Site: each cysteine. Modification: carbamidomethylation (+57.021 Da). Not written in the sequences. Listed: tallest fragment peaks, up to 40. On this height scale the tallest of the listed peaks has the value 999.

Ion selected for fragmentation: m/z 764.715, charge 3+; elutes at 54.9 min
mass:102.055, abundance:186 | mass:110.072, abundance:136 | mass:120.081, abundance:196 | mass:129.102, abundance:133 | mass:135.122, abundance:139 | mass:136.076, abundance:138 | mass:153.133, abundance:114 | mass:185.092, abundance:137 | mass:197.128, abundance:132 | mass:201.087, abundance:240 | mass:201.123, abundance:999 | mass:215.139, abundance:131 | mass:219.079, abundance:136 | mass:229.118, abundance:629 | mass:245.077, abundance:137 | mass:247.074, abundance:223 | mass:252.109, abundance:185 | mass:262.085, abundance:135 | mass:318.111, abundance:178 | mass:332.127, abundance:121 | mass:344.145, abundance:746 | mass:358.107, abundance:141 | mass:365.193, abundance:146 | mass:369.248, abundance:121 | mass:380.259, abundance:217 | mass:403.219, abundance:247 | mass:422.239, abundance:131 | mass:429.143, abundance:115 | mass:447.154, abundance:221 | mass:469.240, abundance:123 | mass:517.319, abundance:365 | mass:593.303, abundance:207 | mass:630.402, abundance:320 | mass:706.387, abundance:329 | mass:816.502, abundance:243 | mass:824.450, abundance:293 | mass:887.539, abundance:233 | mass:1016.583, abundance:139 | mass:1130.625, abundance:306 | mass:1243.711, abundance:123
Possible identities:
  VEDMAELTCLNEASVLHNLK(+6.02) [secure]
Chemical formula: C90[13C]6H160N26O34S2
Intensity explained: 75%
Bonds covered: 11 of 19
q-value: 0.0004
Neutral mass: 2291.123 Da
Stretches of unproven order: V1-E2, M4-C9, S14-V15, N18-L19
Peaks accounted for: {"153.13": "y1 +K(+6.02)", "380.26": "y3 +NL", "517.32": "y4 +H", "630.40": "y5 +L", "816.50": "y7 +SV", "887.54": "y8 +A", "1016.58": "y9 +E", "1130.63": "y10 +N", "1243.71": "y11 +L", "229.12": "b2 +VE", "344.15": "b3 +D", "135.12": "y1-H2O", "201.12": "a2", "197.13": "LT-H2O internal", "201.09": "AE internal", "215.14": "LT internal", "219.08": "DM-CO internal", "245.08": "ED internal", "247.07": "DM internal", "252.11": "HN internal", "262.09": "TC internal", "318.11": "DMA internal", "332.13": "MAE internal", "365.19": "LHN internal", "447.15": "EDMA internal", "102.06": "E immonium", "110.07": "H immonium"}

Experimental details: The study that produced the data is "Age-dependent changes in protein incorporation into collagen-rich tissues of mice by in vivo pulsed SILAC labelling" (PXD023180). The sample was obtained from Mus musculus. The sample: treatment: pulsed SILAC heavy lysine diet. Digested with trypsin. Peptide fragmentation: HCD.